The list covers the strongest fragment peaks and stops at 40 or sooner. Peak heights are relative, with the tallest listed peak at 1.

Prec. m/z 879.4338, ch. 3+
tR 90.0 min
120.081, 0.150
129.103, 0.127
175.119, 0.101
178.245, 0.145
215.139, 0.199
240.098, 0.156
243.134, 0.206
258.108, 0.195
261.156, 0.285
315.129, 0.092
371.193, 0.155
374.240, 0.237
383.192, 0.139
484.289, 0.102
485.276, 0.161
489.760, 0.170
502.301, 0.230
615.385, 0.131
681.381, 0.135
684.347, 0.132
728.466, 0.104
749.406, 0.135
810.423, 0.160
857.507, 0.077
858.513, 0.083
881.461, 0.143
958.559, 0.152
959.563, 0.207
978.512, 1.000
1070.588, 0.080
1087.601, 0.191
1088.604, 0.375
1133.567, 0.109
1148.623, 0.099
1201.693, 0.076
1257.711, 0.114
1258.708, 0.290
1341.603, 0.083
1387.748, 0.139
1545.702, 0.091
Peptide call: GYNVLHPMGWDAFGLPAENAAIHR
Posterior probability: 0.90
Modified residues: none | Monoisotopic mass: 2635.2754 Da | Mass error: +1.6 ppm | Matched intensity: 34% | Bond coverage: 9 of 23 | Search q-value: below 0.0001 | Neutral mass: 2635.280 Da
Assigned peaks:
- imm F, 120.081
- y1, 175.119
- int(AEN), 315.129
- y9++, 489.760
- y6, 681.381
- b6, 684.347
- y7, 810.423
- y8, 881.461
- y9, 978.512
- y11, 1148.623
- b12, 1341.603
- b14, 1545.702
Another precursor seems to contribute: LEQEGIETELIQLGGK, charge 2, m/z 878.97; its peaks: b2 243.134, y3 261.156, b3 371.193, y4 374.240, y5 502.301, y6 615.385, y7 728.466, y8 857.507, y9 958.559, y10 1087.601, y12 1257.711

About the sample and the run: The sample is from Moorella thermoacetica ATCC 39073. Experimental condition: strain: ATCC 39073. The protease used was trypsin. For these measurements the instrument was Orbitrap Fusion Lumos and fragmentation was done by HCD.